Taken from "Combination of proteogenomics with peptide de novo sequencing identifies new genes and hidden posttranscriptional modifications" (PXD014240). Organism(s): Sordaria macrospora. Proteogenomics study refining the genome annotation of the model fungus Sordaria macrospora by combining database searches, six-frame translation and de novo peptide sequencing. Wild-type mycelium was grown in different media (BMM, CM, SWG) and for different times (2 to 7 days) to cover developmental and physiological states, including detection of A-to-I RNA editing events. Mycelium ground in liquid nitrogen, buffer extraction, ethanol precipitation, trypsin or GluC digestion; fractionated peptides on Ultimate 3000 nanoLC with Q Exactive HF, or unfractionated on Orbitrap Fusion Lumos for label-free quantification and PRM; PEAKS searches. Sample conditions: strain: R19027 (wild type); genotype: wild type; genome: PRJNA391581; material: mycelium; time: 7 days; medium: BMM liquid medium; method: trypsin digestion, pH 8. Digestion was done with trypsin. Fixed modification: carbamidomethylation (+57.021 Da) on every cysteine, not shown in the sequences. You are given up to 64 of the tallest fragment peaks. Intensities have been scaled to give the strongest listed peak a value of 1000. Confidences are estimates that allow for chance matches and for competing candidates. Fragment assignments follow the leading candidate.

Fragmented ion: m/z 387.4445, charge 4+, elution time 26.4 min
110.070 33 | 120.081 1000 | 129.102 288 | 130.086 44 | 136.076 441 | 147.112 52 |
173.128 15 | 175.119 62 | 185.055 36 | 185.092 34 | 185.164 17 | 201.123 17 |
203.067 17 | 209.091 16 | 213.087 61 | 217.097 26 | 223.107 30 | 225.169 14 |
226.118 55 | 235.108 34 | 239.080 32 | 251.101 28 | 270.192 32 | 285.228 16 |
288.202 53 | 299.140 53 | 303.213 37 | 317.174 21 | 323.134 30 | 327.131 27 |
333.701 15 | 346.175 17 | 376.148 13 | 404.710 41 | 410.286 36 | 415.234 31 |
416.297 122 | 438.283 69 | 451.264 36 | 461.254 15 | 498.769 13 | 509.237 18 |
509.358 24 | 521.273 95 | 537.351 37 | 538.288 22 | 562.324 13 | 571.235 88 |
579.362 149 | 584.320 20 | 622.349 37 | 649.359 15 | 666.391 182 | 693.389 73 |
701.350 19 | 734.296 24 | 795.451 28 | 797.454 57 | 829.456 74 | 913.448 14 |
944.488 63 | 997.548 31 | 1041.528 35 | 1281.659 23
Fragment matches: 147.112 = y1 +K, 303.213 = y2 +R, 416.297 = y3 +L, 579.362 = y4 +Y, 666.391 = y5 +S, 333.701 = y5^2+, 829.456 = y6 +Y, 415.234 = y6^2+, 944.488 = y7 +D, 1041.528 = y8 +P, 521.273 = y8^2+, 129.102 = y1-H2O, 130.086 = y1-NH3, 562.324 = y4-NH3, 649.359 = y5-NH3, 235.108 = a2, 185.092 = PD-CO internal, 213.087 = PD internal, 223.107 = YS-CO internal, 251.101 = YS internal, 270.192 = LR internal, 376.148 = PDY internal, 120.081 = F immonium, 136.076 = Y immonium
Interpretation: FDDKPDYSYLRK
Confidence: firm, 99%
Mods: none
Formula: C71H103N17O22
Theoretical neutral mass: 1545.7464 Da
From protein: non-specific serine/threonine protein kinase (SMACR_01363, A0A8S8ZYD9)